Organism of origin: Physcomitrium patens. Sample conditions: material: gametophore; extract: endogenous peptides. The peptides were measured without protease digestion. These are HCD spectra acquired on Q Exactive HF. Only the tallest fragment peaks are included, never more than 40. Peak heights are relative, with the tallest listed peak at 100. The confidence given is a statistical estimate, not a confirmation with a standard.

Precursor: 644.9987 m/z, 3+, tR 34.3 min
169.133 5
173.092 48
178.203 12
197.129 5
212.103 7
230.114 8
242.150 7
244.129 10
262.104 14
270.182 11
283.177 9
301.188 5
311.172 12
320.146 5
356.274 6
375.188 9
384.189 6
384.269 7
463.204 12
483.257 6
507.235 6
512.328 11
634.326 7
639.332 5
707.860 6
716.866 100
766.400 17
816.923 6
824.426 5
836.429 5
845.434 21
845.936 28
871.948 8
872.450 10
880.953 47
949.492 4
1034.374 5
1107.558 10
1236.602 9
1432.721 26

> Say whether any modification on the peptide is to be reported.
Modifications to report: none.

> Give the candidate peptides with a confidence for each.
TAAGTVPVEGTGEKKHGFF
Conf.: very strong, 99%

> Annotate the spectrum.
y4 507.24; y8 949.49; y10 1107.56; y11 1236.60; y13 1432.72; y13²⁺ 716.87; y14²⁺ 766.40; y15²⁺ 816.92; y16²⁺ 845.43; y17²⁺ 880.95; b2 173.09; b3 244.13; y13-H2O²⁺ 707.86; y16-H2O²⁺ 836.43; y17-H2O²⁺ 871.95; b5-H2O 384.19; b6-H2O 483.26; internal-VP-CO 169.13; internal-VP 197.13; internal-AGT-H2O 212.10; internal-AGT 230.11; y16²⁺+i 845.94; y17-H2O²⁺+i 872.45

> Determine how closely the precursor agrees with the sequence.
The calculated m/z comes out at 644.9987, for an error of +0.1 ppm.